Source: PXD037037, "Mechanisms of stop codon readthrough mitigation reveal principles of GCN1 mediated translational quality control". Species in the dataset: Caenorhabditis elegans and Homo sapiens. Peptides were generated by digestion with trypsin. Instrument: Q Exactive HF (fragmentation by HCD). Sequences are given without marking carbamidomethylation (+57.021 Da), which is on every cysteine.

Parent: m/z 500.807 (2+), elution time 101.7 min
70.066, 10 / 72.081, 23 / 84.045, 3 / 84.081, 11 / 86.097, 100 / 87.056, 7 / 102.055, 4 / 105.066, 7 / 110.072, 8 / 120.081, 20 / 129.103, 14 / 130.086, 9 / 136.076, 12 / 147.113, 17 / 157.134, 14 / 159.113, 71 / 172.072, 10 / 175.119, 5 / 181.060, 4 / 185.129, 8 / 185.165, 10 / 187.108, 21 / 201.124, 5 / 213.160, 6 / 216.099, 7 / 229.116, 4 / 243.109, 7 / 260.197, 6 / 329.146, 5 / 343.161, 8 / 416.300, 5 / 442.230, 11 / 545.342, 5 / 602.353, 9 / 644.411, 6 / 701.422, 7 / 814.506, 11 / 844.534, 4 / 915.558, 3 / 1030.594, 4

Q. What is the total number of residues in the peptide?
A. 9 amino acid residues.

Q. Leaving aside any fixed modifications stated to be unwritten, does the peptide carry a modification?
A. No reportable modification.

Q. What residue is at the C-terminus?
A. Lysine, i.e. K.

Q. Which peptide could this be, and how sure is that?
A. {"SVLVNDIIK": "firm"}

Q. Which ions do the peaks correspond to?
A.
86.097  imm(L/I)
159.113  a2
72.081  imm(V)
187.108  b2
147.113  y1
129.103  y1-18
84.081  imm(K-17)
814.506  y7
442.230  int LVND
185.165  int VL-28
130.086  y1-17
602.353  y5
343.161  int NDI
87.056  imm(N)
701.422  y6
213.160  int VL
260.197  y2
329.146  int VND

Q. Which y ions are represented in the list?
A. y1, y2, y5, y6 and y7.